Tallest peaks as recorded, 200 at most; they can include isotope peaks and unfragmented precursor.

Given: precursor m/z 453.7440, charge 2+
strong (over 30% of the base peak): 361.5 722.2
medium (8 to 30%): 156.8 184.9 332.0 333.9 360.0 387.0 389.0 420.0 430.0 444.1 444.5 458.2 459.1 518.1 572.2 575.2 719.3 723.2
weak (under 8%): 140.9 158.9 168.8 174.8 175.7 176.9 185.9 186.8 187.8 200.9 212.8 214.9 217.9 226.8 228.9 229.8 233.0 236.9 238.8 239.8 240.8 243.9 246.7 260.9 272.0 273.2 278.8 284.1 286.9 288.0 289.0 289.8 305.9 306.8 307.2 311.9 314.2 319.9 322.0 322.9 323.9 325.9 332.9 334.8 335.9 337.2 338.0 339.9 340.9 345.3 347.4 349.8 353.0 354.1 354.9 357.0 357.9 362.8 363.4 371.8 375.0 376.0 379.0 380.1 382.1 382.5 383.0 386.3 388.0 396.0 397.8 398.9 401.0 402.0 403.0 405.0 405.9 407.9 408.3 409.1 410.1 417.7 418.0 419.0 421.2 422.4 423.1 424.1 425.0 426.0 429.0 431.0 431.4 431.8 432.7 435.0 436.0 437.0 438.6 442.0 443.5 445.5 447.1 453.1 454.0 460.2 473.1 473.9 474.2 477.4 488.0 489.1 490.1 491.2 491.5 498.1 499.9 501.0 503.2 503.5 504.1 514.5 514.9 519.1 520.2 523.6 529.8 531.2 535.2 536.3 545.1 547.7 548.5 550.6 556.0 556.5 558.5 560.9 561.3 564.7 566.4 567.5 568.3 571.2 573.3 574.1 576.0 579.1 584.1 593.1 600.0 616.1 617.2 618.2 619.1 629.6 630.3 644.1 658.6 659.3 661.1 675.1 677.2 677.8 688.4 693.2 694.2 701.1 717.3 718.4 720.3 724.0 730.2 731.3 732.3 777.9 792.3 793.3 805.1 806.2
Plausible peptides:
#1 AIFWVDR: almost certain, 98%
Modified residues: none
Formula: C44H63N11O10
Theoretical neutral mass: 905.4759 Da
Precursor error: -2.7 ppm
Intensity explained: 46%
Backbone bonds with an ion: 5 of 6
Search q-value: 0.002
Measured neutral mass: 905.473 Da
Labelled peaks: 156.8: y1-H2O or a2, 174.8: y1, 184.9: b2, 288.0: y4 2+, 289.8: y2, 332.0: b3, 361.5: y5 2+, 389.0: y3, 444.5: precursor-H2O 2+, 490.1: a4, 518.1: b4, 575.2: y4, 576.0: y4 iso1, 617.2: b5, 722.2: y5, 723.2: y5 iso1

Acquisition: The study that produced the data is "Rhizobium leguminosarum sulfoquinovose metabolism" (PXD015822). The biological material was derived from Rhizobium cf. leguminosarum. Sample details: material: whole cell lysate; treatment: sulfoquinovose. Digestion enzyme: trypsin. Fragmentation was carried out by CID, with LTQ Orbitrap Elite as the instrument. MS2 resolution: low (0.5 m/z tolerance).